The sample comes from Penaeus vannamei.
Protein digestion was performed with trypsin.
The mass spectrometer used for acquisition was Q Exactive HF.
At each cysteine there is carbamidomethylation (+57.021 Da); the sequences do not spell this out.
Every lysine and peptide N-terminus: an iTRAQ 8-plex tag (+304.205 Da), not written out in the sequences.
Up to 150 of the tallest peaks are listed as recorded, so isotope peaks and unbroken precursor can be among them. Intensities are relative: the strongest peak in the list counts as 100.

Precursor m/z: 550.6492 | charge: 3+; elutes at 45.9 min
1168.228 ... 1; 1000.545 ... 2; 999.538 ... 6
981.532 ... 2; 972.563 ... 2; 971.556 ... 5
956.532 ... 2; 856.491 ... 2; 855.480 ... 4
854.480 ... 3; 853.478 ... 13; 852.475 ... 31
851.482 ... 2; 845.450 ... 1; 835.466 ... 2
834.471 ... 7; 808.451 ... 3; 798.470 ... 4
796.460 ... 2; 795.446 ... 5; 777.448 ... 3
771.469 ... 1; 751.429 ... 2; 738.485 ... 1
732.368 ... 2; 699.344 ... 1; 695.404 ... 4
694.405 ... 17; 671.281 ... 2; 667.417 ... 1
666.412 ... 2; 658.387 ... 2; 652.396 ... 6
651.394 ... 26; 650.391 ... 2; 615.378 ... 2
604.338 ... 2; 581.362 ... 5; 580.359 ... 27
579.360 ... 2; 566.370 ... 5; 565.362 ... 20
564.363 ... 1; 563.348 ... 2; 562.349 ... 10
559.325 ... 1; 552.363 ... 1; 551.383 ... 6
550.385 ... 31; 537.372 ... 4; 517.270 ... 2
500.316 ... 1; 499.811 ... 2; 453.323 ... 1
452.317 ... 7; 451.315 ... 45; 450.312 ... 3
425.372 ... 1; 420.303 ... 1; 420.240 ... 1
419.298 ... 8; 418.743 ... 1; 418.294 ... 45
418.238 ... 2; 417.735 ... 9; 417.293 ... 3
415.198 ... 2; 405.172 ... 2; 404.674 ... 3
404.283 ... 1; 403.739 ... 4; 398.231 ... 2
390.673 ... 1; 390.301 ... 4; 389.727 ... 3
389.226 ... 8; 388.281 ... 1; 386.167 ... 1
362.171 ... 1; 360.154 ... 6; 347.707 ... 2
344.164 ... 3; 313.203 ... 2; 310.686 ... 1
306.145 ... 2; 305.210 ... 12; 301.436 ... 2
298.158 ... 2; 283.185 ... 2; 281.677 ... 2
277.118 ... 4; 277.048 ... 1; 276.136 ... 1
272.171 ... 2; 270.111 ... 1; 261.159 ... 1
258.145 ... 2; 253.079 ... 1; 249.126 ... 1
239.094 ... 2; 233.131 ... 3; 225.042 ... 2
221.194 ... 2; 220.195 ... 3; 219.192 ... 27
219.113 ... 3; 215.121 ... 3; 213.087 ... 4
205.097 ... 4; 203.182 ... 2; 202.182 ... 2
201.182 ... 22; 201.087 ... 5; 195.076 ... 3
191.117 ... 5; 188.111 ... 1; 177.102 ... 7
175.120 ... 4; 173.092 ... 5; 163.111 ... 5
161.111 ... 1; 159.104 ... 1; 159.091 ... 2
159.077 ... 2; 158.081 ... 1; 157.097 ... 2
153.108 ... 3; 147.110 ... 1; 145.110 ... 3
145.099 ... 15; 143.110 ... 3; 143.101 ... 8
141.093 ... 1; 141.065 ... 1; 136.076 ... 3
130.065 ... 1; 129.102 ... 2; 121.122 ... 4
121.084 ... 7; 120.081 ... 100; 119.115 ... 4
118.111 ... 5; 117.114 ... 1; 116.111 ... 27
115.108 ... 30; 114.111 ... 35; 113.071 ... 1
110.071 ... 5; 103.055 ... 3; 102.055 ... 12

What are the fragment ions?
m/z 451.315: y1
m/z 580.359: y2
m/z 651.394: y3
m/z 798.470: y4
m/z 855.480: y5
m/z 956.532: y6
m/z 418.294: b1
m/z 565.362: b2
m/z 694.405: b3
m/z 795.446: b4
m/z 852.475: b5
m/z 999.538: b6
m/z 562.349: y2-H2O
m/z 281.677: y2-H2O++
m/z 777.448: b4-H2O
m/z 834.471: b5-H2O
m/z 981.532: b6-H2O
m/z 390.301: a1
m/z 537.372: a2
m/z 666.412: a3
m/z 141.065: int(TG-H2O)
m/z 159.077: int(TG)
m/z 173.092: int(AE-CO)
m/z 177.102: int(GF-CO)
m/z 191.117: int(FA-CO)
m/z 201.087: int(AE)
m/z 205.097: int(GF)
m/z 219.113: int(FA)
m/z 277.118: int(FE)
m/z 306.145: int(TGF)
m/z 405.172: int(GFAE)
m/z 102.055: Imm-E
m/z 305.210: tag ion
m/z 114.111: reporter
m/z 115.108: reporter
m/z 116.111: reporter
m/z 117.114: reporter
m/z 118.111: reporter
m/z 119.115: reporter
m/z 121.122: reporter
m/z 419.298: b1 13C
m/z 420.303: b1 13C2
m/z 452.317: y1 13C
m/z 453.323: y1 13C2
m/z 563.348: y2-H2O 13C
m/z 566.370: b2 13C
m/z 581.362: y2 13C
m/z 652.396: y3 13C
m/z 667.417: a3 13C
m/z 695.404: b3 13C
m/z 853.478: b5 13C
m/z 854.480: b5 13C2
m/z 856.491: y5 13C
m/z 1000.545: b6 13C

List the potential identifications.
LFETGFAEK
Probability: 99%

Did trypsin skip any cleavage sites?
There are none.

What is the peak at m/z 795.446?
m/z 795.446 corresponds to b4, i.e. the first 4 residues (LFET), charge 1+.